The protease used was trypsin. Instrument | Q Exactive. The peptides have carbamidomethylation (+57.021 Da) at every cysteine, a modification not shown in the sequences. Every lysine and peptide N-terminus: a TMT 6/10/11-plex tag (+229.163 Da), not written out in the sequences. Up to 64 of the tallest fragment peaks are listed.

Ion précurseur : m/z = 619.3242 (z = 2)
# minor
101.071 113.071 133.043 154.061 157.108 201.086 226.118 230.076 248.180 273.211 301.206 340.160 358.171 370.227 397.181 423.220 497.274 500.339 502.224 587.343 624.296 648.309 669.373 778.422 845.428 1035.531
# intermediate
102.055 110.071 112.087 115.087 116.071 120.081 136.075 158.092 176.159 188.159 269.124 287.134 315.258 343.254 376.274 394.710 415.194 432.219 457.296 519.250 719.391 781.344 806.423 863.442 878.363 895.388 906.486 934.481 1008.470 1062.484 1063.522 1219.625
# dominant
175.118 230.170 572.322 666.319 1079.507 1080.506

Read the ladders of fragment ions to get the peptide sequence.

Taking the precursor at m/z 619.3242 with its charge of 2+, we get a neutral mass of 1236.634 Da.

Starting from water plus a proton (19.018), the y series reads from the C-terminus:
y1 175.118: +156.100 = R
y(n) 432.219: +257.101 = a gap consistent with A + W, or C(+57.02) + P, or E + Q
y(n) 519.250: +87.031 = S
y(n) 666.319: +147.069 = F
y(n) 781.344: +115.025 = D
y(n) 895.388: +114.044 = N
From the last y ion to the whole peptide (MH+): 342.25 = L/I with the terminal +229.16

Take a proton (1.007) as the start and read the b series from the N-terminus:
b1 343.254: +342.247 = L/I with the terminal +229.16
b2 457.296: +114.042 = N
b3 572.322: +115.026 = D
b4 719.391: +147.069 = F
b5 806.423: +87.032 = S
b6 863.442: +57.019 = G
b7 934.481: +71.039 = A
b8 1063.522: +129.041 = E
Gap from the last b ion to MH+ - H2O: 156.11 = R

The match is LNDFSGAER (calculated mass 1236.630 Da). The steps do not tell L from I, so the letters chosen there are not shown by the ladders.

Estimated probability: 99%
Interpreted peaks: 102.055 immonium E, 112.087 immonium R-NH3, 120.081 immonium F, 157.108 y1-H2O, 158.092 y1-NH3, 175.118 y1, 201.086 internal AE, 230.076 internal ND, 230.170 cleaved tag, 287.134 y2-NH3, 315.258 a1, 343.254 b1, 358.171 y3-NH3, 415.194 y4-NH3, 432.219 y4, 457.296 b2, 502.224 y5-NH3, 519.250 y5, 572.322 b3, 648.309 y6-H2O, 666.319 y6, 719.391 b4, 778.422 a5, 781.344 y7, 806.423 b5, 845.428 b6-H2O, 863.442 b6, 878.363 y8-NH3, 895.388 y8, 906.486 a7, 934.481 b7, 1035.531 a8, 1063.522 b8